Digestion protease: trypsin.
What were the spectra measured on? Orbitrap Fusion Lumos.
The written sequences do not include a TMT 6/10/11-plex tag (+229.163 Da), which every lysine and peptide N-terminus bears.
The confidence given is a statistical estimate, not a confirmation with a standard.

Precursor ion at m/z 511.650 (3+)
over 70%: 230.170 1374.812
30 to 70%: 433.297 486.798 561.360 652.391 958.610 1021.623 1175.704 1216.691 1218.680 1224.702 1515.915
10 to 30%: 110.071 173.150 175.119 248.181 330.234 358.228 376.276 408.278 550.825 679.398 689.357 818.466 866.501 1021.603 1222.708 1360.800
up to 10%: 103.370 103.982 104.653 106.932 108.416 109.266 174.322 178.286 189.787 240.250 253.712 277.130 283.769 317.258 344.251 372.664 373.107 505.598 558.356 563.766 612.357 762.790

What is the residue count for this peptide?
Residues: 7.

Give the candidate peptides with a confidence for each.
QKQEQGK, high, 95%

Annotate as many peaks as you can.
- 376.276: y_1 +K
- 433.297: y_2 +G
- 561.360: y_3 +Q
- 818.466: y_5 +QE
- 1175.704: y_6 +K
- 358.228: b_1 +Q
- 486.798: b_4^2+ +KQE
- 550.825: b_5^2+ +Q
- 330.234: a_1
- 230.170: intact tag